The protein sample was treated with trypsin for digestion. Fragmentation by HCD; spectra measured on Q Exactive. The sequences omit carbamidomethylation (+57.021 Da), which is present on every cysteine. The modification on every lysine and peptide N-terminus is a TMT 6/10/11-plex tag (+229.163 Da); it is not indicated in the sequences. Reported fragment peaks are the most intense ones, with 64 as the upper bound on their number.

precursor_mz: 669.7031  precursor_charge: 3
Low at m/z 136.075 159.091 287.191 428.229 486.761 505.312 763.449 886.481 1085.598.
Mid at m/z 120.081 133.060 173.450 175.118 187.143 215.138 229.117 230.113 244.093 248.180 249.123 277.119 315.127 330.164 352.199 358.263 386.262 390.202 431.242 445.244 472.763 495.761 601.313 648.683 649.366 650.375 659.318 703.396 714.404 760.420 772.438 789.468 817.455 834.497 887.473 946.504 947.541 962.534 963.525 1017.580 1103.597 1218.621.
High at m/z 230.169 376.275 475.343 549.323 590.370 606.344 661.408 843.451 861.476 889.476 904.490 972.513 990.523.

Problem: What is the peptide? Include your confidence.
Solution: GVYGPWTIDQADVK - 99%

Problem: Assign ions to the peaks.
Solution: 376.275 [y1], 475.343 [y2], 590.370 [y3], 661.408 [y4], 789.468 [y5], 904.490 [y6], 1017.580 [y7], 287.191 [b1], 386.262 [b2], 549.323 [b3], 606.344 [b4], 703.396 [b5], 889.476 [b6], 990.523 [b7], 1103.597 [b8], 772.438 [y5-NH3], 886.481 [y6-H2O], 887.473 [y6-NH3], 972.513 [b7-H2O], 1085.598 [b8-H2O], 358.263 [a2], 861.476 [a6], 962.534 [a7], 187.143 [internal-TI-CO], 215.138 [internal-TI], 229.117 [internal-ID], 244.093 [internal-DQ], 315.127 [internal-DQA], 330.164 [internal-TID], 136.075 [imm(Y)], 159.091 [imm(W)], 230.169 [whole tag]

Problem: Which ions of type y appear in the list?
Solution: y1, y2, y3, y4, y5, y6 and y7.